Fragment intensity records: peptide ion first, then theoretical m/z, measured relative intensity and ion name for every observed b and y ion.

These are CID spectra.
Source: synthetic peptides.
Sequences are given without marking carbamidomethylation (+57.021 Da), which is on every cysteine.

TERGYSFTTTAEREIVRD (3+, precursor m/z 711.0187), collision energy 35
-----
231.0975(0.04) b2
290.1459(0.02) y2
387.1987(0.03) b3
389.2143(0.04) y3
394.2247(0.12) y6²⁺
444.2201(0.02) b4
458.7460(0.03) y7²⁺
471.7194(0.02) b8²⁺
494.2645(0.02) y8²⁺
502.2984(0.07) y4
522.2433(0.03) b9²⁺
544.7884(0.05) y9²⁺
572.7671(0.03) b10²⁺
595.3122(0.11) y10²⁺
607.2834(0.05) b5
608.2856(0.03) b11²⁺
631.3409(0.12) y5
645.8361(0.12) y11²⁺
672.8069(1.00) b12²⁺
694.3155(0.15) b6
719.3702(0.03) y12²⁺
750.8575(0.07) b13²⁺
762.8863(0.12) y13²⁺
787.4421(0.11) y6
815.3788(0.20) b14²⁺
841.3839(0.08) b7
844.4179(0.08) y14²⁺
871.9208(0.18) b15²⁺
872.9286(0.32) y15²⁺
916.4847(0.03) y7
921.4550(0.20) b16²⁺
942.4316(0.17) b8
950.9792(0.05) y16²⁺
987.5218(0.01) y8
999.5056(0.06) b17²⁺
1015.5005(0.02) y17²⁺
1043.4792(0.03) b9
1088.5695(0.02) y9
1144.5270(0.01) b10
1215.5641(0.01) b11
1344.6067(0.03) b12
-----

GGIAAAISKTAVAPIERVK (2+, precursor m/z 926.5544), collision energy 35
-----
299.1714(0.02) b4
370.2085(0.09) b5
385.2320(0.01) b9²⁺
402.2823(0.07) y3
441.2456(0.32) b6
471.2744(0.02) b11²⁺
491.8058(0.01) y9²⁺
531.3250(0.02) y4
542.3297(0.01) y10²⁺
554.3297(0.20) b7
606.3771(0.02) y11²⁺
641.3617(0.10) b8
644.4090(0.04) y5
649.8932(0.07) y12²⁺
661.3956(0.01) b15²⁺
706.4352(0.10) y13²⁺
725.9169(0.02) b16²⁺
741.4617(0.95) y6
741.9537(0.25) y14²⁺
769.4567(0.12) b9
777.4723(0.23) y15²⁺
803.9674(0.19) b17²⁺
812.4988(0.99) y7
853.5016(0.47) b18²⁺
869.5329(0.10) y17²⁺
870.5043(0.40) b10
898.0436(0.84) y18²⁺
911.5673(0.53) y8
941.5414(0.10) b11
982.6044(0.59) y9
1040.6099(0.32) b12
1083.6521(1.00) y10
1111.6470(0.31) b13
1208.6997(0.02) b14
1211.7471(0.37) y11
1298.7791(0.91) y12
1321.7838(0.04) b15
1411.8632(0.22) y13
1450.8264(0.09) b16
1482.9003(0.11) y14
1553.9374(0.07) y15
1705.9960(0.01) b18
-----

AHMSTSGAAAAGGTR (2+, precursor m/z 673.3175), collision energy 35
-----
209.1033(0.26) b2
333.1881(0.02) y3
340.1438(0.35) b3
390.2096(0.16) y4
409.7094(0.04) y10²⁺
427.1758(0.09) b4
460.2332(0.01) y11²⁺
461.2467(0.19) y5
528.2235(0.09) b5
532.2838(0.19) y6
535.7378(0.02) b13²⁺
569.2695(0.04) y13²⁺
586.2617(0.03) b14²⁺
603.3209(0.25) y7
615.2555(0.18) b6
637.7990(0.21) y14²⁺
731.3795(0.33) y9
743.3141(0.19) b8
814.3512(0.19) b9
818.4115(0.39) y10
885.3883(0.17) b10
919.4592(0.25) y11
956.4254(0.13) b11
1006.4912(0.78) y12
1013.4469(0.04) b12
1070.4684(0.02) b13
1137.5317(1.00) y13
1171.5160(0.03) b14
-----

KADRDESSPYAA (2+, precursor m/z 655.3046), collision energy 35
-----
315.1663(0.02) b3
324.1554(0.01) y3
421.2082(0.15) y4
445.2041(0.02) b8²⁺
471.2674(0.04) b4
493.7305(0.11) b9²⁺
498.2251(0.02) y9²⁺
508.2402(0.06) y5
555.7385(0.05) y10²⁺
575.2622(0.67) b10²⁺
586.2944(0.13) b5
591.2571(0.15) y11²⁺
610.7808(1.00) b11²⁺
715.3369(0.08) b6
724.3148(0.01) y7
802.3690(0.05) b7
889.4010(0.23) b8
986.4537(0.02) b9
995.4429(0.06) y9
1110.4698(0.03) y10
1181.5070(0.06) y11
-----

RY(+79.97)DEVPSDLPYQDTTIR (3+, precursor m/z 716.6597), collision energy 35
-----
258.0861(0.01) b3²⁺
288.2030(0.02) y2
367.1956(0.02) y6²⁺
372.1416(0.01) b5²⁺
389.2507(0.04) y3
420.6680(0.01) b6²⁺
464.1840(0.02) b7²⁺
490.2984(0.05) y4
497.2536(1.00) y8²⁺
515.1650(0.01) b3
521.6975(0.17) b8²⁺
553.7957(0.17) y9²⁺
578.2396(0.69) b9²⁺
605.3253(0.09) y5
611.3091(0.03) y10²⁺
626.7659(0.05) b10²⁺
644.2076(0.05) b4
654.8251(0.01) y11²⁺
703.3515(0.86) y12²⁺
708.2976(0.07) b11²⁺
733.3839(0.09) y6
743.2760(0.72) b5
752.8857(0.02) y13²⁺
772.3268(0.08) b12²⁺
829.8403(0.03) b13²⁺
880.3642(0.04) b14²⁺
896.4472(0.07) y7
927.3608(0.02) b7
930.8880(0.04) b15²⁺
987.4301(0.09) b16²⁺
993.5000(0.92) y8
996.4354(0.01) y16²⁺
1042.3877(0.29) b8
1106.5841(0.03) y9
1155.4718(0.43) b9
1221.6110(0.02) y10
1308.6431(0.01) y11
-----

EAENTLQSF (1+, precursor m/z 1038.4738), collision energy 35
-----
330.1296(0.01) b3
381.1768(0.05) y3
444.1725(0.01) b4
494.2609(0.06) y4
545.2202(0.16) b5
595.3086(0.15) y5
658.3043(0.48) b6
709.3515(0.17) y6
786.3629(0.67) b7
838.3941(0.31) y7
873.3948(1.00) b8
909.4312(0.02) y8
-----

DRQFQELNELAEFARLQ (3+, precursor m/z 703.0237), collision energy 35
-----
260.1605(0.08) y2
416.2616(0.27) y3
417.7271(0.08) y7²⁺
474.2691(0.01) y8²⁺
487.2987(0.25) y4
516.2489(0.02) b8²⁺
580.7702(0.09) b9²⁺
634.3671(0.24) y5
637.3122(0.12) b10²⁺
672.8307(0.36) b11²⁺
675.3209(0.03) b5
737.3521(0.32) b12²⁺
763.4097(0.25) y6
804.3635(0.02) b6
810.8863(0.36) b13²⁺
834.4468(0.19) y7
846.4048(0.51) b14²⁺
917.4476(0.02) b7
924.4554(1.00) b15²⁺
947.5309(0.03) y8
980.9974(0.91) b16²⁺
1160.5331(0.03) b9
1273.6172(0.01) b10
-----

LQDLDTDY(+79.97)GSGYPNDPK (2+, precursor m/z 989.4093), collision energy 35
-----
357.1768(0.09) b3
359.1925(0.04) y3
470.2609(0.05) b4
473.2354(0.02) y4
570.2882(1.00) y5
585.2878(0.09) b5
589.2317(0.04) y10²⁺
646.7452(0.05) y11²⁺
686.3356(0.07) b6
697.2690(0.02) y12²⁺
733.3515(0.14) y6
754.7825(0.05) y13²⁺
790.3730(0.26) y7
801.3625(0.12) b7
811.3245(0.04) y14²⁺
868.8380(0.32) y15²⁺
877.4050(0.16) y8
932.8673(0.14) y16²⁺
934.4265(0.40) y9
1044.3921(0.14) b8
1101.4136(0.07) b9
1177.4562(0.25) y10
1188.4457(0.09) b10
1245.4672(0.07) b11
1292.4830(0.18) y11
1393.5308(0.32) y12
1408.5304(0.82) b12
1508.5577(0.37) y13
1619.6261(0.05) b14
1621.6417(0.07) y14
1734.6531(0.84) b15
1736.6687(0.21) y15
1831.7058(0.02) b16
-----

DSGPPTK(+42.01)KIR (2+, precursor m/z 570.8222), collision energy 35
-----
175.1190(0.03) y1
288.2030(0.04) y2
357.1405(0.02) b4
392.7556(0.05) y6²⁺
416.2980(0.06) y3
441.2820(0.64) y7²⁺
469.7927(0.53) y8²⁺
513.3087(1.00) y9²⁺
555.2409(0.01) b6
586.4035(0.04) y4
687.4512(0.04) y5
725.3464(0.02) b7
784.5040(0.23) y6
881.5567(0.06) y7
938.5782(0.02) y8
966.5255(0.05) b9
-----

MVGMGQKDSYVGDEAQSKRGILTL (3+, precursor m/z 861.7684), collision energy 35
-----
288.1376(0.06) b3
419.1781(0.02) b4
444.2873(0.01) y8²⁺
508.3166(0.02) y9²⁺
516.3392(0.01) y5
543.8351(0.11) y10²⁺
549.2413(0.02) b10²⁺
604.2582(0.03) b6
608.3564(0.19) y11²⁺
627.2863(0.03) b12²⁺
665.8699(0.05) y12²⁺
672.4403(0.09) y6
684.7997(0.05) b13²⁺
694.3806(0.09) y13²⁺
732.3531(0.07) b7
743.9149(0.05) y14²⁺
749.3210(0.05) b14²⁺
784.8396(1.00) b15²⁺
800.5353(0.07) y7
825.4465(0.06) y15²⁺
847.3801(0.12) b8
848.8689(0.02) b16²⁺
868.9625(0.10) y16²⁺
887.5673(0.12) y8
892.3849(0.01) b17²⁺
926.4760(0.30) y17²⁺
934.4121(0.03) b9
956.4324(0.02) b18²⁺
990.5234(0.31) y18²⁺
1015.6259(0.09) y9
1034.4829(0.09) b19²⁺
1054.5527(0.09) y19²⁺
1062.9937(0.03) b20²⁺
1083.0635(0.57) y20²⁺
1086.6630(0.08) y10
1097.4755(0.11) b10
1119.5358(0.20) b21²⁺
1148.5837(0.07) y21²⁺
1176.0778(0.13) b22²⁺
1177.0945(0.66) y22²⁺
1196.5438(0.08) b11
1215.7056(0.06) y11
1226.6016(0.08) b23²⁺
1253.5653(0.02) b12
1330.7325(0.02) y12
1368.5923(0.12) b13
1387.7540(0.05) y13
1486.8224(0.02) y14
1497.6349(0.03) b14
1568.6720(0.01) b15
1736.9177(0.02) y16
-----

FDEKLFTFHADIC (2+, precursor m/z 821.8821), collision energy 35
-----
263.1026(0.02) b2
292.1326(0.06) y2
392.1452(0.05) b3
478.1966(0.03) y4
520.2402(0.06) b4
583.2875(0.05) b9²⁺
615.2555(0.34) y5
618.8060(0.07) b10²⁺
626.3132(0.08) y10²⁺
633.3243(0.18) b5
676.3195(0.84) b11²⁺
690.8345(0.44) y11²⁺
732.8615(1.00) b12²⁺
748.3480(0.06) y12²⁺
762.3239(0.21) y6
780.3926(0.24) b6
863.3716(0.29) y7
881.4404(0.13) b7
1010.4400(0.44) y8
1028.5088(0.20) b8
1123.5240(0.27) y9
1165.5676(0.19) b9
1236.6047(0.10) b10
1251.6190(0.04) y10
1351.6317(0.16) b11
1464.7158(0.13) b12
-----